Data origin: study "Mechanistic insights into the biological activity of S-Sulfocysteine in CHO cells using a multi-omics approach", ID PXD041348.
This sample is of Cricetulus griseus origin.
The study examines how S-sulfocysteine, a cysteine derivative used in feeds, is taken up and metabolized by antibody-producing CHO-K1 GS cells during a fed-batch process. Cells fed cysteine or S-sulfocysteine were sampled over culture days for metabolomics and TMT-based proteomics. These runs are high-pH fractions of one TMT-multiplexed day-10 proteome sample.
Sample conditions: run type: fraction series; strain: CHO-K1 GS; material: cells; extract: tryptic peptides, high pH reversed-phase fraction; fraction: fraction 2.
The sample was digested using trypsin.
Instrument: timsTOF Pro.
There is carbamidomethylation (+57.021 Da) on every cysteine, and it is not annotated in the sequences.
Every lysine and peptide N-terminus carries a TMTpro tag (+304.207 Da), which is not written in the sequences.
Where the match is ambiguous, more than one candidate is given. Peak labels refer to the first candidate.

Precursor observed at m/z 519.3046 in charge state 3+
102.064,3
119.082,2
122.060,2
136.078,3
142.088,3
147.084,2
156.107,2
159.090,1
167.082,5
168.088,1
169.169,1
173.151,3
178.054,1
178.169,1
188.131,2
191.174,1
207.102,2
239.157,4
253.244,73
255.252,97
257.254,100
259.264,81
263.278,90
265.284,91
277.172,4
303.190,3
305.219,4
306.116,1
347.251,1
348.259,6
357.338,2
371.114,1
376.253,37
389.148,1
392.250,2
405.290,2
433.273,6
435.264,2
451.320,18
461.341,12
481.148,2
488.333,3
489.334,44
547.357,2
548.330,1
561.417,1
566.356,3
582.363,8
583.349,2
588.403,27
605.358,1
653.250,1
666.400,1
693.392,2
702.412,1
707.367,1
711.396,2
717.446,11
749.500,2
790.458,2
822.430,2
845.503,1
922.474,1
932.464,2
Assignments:
451.320: y(1)
711.396: y(3)
376.253: b(1)
489.334: b(2)
588.403: b(3)
717.446: b(4)
845.503: b(5)
693.392: y(3)-H2O
822.430: y(4)-NH3
348.259: a(1)
461.341: a(2)
389.148: int. EQM
Candidate peptides:
1) ALVEQMEK [fairly confident, 95%]
Explained intensity: 20%
Measured neutral mass: 1554.892 Da
Order not shown by the fragments: M6-E7